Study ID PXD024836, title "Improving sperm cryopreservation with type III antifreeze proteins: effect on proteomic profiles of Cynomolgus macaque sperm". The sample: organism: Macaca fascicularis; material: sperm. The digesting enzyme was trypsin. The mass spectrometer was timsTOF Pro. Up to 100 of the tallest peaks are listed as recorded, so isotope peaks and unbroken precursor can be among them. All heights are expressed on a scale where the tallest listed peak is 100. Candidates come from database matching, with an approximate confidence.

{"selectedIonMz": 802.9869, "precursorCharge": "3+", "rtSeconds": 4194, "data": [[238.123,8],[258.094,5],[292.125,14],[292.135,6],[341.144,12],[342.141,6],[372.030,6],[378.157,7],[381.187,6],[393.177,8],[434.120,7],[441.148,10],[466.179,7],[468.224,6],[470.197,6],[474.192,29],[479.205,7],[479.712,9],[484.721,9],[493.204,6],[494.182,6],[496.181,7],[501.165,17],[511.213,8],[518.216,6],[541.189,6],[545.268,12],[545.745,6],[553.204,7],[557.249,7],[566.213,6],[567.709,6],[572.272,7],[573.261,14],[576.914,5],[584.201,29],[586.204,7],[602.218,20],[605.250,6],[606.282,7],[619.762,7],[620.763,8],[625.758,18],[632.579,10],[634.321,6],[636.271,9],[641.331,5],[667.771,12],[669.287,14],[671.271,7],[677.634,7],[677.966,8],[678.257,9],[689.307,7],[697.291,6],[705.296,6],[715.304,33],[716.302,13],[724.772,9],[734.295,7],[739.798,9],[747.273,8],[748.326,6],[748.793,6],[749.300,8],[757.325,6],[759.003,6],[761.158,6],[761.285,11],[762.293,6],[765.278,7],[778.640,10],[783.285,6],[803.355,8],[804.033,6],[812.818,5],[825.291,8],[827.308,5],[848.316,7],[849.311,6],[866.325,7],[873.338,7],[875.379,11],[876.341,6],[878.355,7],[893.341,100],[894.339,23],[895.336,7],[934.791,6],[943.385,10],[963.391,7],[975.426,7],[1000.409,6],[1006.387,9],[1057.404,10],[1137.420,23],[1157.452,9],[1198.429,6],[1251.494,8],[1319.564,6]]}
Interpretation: DFNPVC(+57.02)GTDMITYPNEC(+57.02)TLC(+57.02)
Estimated confidence: 99%
PTMs: carbamidomethylation on C6, carbamidomethylation on C17 and carbamidomethylation on C20; Chemical formula: C100H151N25O36S4; Share of listed intensity explained: 34%; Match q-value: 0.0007; Precursor neutral mass: 2405.939 Da; Peptide ends: one end was not made by the enzyme
Fragment annotation:
292.14	y2
341.14	int PNE
393.18	y3
474.19	b4
545.27	a5
553.20	y4
573.26	b5
602.22	int PNEC(+57.02)T
715.30	int PNEC(+57.02)TL
716.30	int PNEC(+57.02)TL M+1
873.34	b8-H2O
893.34	y7
894.34	y7 M+1
895.34	y7 M+2
1006.39	b9
1137.42	b10
1157.45	y9